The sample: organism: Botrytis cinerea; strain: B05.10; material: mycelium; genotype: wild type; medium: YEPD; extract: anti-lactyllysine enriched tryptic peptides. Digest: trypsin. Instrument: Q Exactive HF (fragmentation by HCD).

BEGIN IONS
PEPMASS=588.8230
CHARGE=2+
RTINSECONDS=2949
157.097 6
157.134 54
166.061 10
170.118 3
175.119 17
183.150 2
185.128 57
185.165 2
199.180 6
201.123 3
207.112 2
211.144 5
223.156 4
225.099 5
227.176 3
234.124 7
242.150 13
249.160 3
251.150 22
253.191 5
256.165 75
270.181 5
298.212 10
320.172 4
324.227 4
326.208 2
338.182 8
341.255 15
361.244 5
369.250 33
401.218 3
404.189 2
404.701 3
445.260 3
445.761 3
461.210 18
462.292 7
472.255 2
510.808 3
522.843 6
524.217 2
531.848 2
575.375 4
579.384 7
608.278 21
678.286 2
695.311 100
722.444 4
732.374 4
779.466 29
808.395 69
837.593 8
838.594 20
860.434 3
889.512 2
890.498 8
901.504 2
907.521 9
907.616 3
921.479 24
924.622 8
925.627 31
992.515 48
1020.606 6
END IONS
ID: AIALISFGNDR
Confidence: very high, 99%
Mods: none
Monoisotopic mass: 1175.6299 Da
Precursor mass error: +1.3 ppm
Bond coverage: 8 of 10
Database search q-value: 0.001
Fragment annotation:
- 157.134: a2
- 175.119: y1
- 185.128: b2
- 199.180: LI-28 internal
- 201.123: IS internal
- 227.176: LI internal
- 256.165: b3
- 298.212: IAL internal
- 341.255: a4
- 369.250: b4
- 404.189: y3
- 404.701: y7(2+)
- 461.210: y4
- 608.278: y5
- 678.286: y6-17
- 695.311: y6
- 808.395: y7
- 921.479: y8
- 992.515: y9